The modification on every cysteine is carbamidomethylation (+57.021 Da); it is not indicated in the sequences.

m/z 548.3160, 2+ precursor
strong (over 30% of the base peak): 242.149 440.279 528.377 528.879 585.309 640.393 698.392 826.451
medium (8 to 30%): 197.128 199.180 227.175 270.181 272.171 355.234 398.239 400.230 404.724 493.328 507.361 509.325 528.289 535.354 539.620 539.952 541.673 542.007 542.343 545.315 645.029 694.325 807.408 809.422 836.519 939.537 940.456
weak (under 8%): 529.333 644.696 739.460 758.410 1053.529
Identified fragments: 272.17 is y(2) +PR, 400.23 is y(3) +Q, 528.29 is y(4) +Q, 585.31 is y(5) +G, 698.39 is y(6) +L, 826.45 is y(7) +Q, 939.54 is y(8) +L, 270.18 is b(2) +[Carbamyl]-LL, 398.24 is b(3) +Q, 809.42 is y(7)-17, 355.23 is int LQL
Best match: [Carbamyl]-LLQLGQQPR (confidence 0.99)
Mods: carbamylation on the N-terminus
Mass error: -2.0 ppm
Intensity explained: 40%
Cleavages seen: 7 of 8
From protein: Plakophilin-3 (PKP3, Q9Y446)
Species: Homo sapiens
Measured neutral mass: 1094.617 Da
Stretches of unproven order: P8-R9

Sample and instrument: Organism: Homo sapiens. The sample was digested using trypsin. Ions fragmented via HCD.